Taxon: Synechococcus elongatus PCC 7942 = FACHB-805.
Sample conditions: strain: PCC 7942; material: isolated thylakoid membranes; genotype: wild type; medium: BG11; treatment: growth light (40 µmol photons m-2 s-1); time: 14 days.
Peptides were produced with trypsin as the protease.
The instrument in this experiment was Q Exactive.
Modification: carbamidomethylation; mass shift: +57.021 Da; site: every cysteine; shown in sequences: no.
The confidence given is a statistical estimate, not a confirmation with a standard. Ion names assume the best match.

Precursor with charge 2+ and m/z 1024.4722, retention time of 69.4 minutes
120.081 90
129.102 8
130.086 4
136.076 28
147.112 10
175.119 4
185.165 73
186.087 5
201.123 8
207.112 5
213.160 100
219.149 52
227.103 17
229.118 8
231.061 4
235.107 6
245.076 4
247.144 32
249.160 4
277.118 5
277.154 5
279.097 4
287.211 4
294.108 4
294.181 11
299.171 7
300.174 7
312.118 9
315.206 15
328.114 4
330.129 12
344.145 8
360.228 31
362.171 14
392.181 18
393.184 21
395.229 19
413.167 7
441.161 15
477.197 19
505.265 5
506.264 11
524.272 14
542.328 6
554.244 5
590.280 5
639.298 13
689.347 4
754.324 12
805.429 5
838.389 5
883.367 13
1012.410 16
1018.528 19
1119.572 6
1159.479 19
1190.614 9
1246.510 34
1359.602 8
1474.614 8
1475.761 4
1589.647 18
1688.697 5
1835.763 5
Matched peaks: {"147.112": "y1 +K", "294.181": "y2 +F", "395.229": "y3 +T", "524.272": "y4 +E", "639.298": "y5 +D", "754.324": "y6 +D", "883.367": "y7 +E", "1012.410": "y8 +E", "1159.479": "y9 +F", "1246.510": "y10 +S", "1359.602": "y11 +L", "1474.614": "y12 +D", "1589.647": "y13 +D", "213.160": "b2 +IV", "360.228": "b3 +F", "689.347": "b6 +VDD", "129.102": "y1-H2O", "130.086": "y1-NH3", "277.154": "y2-NH3", "506.264": "y4-H2O", "1018.528": "b9-H2O", "185.165": "a2", "201.123": "int LS", "207.112": "int SF-CO", "219.149": "int VF-CO", "229.118": "int DL", "231.061": "int DD", "235.107": "int SF", "245.076": "int ED", "247.144": "int VF", "277.118": "int FE", "330.129": "int VDD", "344.145": "int DDL", "362.171": "int FVD", "477.197": "int FVDD", "120.081": "immonium F"}
Peptide candidates: {"IVFVDDLSFEEDDETFK": "99%"}
Theoretical neutral mass: 2046.9310 Da | Backbone bonds with an ion: 15 of 16 | Precursor neutral mass: 2046.930 Da | Stretches of unproven order: I1-V2